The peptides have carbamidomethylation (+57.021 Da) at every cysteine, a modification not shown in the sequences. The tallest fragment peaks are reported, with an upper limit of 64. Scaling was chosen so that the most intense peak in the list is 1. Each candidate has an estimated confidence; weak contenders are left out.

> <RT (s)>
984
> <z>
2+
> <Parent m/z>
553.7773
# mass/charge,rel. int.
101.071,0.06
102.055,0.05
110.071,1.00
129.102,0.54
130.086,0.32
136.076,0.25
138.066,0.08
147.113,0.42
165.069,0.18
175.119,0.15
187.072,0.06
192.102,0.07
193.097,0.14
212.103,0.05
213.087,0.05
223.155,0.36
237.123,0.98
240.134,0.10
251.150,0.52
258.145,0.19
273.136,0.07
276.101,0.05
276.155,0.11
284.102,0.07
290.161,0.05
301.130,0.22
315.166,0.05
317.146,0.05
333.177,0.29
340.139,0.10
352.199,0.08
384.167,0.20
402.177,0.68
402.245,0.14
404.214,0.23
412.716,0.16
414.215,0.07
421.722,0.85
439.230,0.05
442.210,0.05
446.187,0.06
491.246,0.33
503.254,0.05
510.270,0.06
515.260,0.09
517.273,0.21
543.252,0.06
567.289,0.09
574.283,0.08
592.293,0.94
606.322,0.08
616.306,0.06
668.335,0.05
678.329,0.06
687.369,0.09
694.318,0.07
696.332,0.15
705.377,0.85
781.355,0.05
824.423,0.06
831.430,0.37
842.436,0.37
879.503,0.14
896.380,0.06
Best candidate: TYHLTSAGEK 99%
Precursor mass error: -0.3 ppm; Matched intensity: 79%; Bonds covered: 9 of 9; Stretches of unproven order: none
Ions assigned: 102.055 E immonium; 110.071 H immonium; 129.102 y1-H2O; 130.086 y1-NH3; 136.076 Y immonium; 147.113 y1; 187.072 int. GE; 223.155 int. HL-CO; 237.123 a2; 251.150 int. HL; 258.145 y2-H2O; 273.136 int. YH-CO; 276.155 y2; 301.130 int. YH; 315.166 y3-H2O; 317.146 int. TSAG; 333.177 y3; 352.199 int. HLT; 384.167 b3-H2O; 402.177 b3; 404.214 y4; 412.716 y8-H2O++; 414.215 int. YHL; 421.722 y8++; 439.230 int. HLTS; 491.246 y5; 503.254 y9++; 515.260 b4; 574.283 y6-H2O; 592.293 y6; 616.306 b5; 687.369 y7-H2O; 705.377 y7; 824.423 y8-H2O; 842.436 y8

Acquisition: The sample: run type: standard. Precursor fragmentation: HCD. The sample consists of synthetic peptides.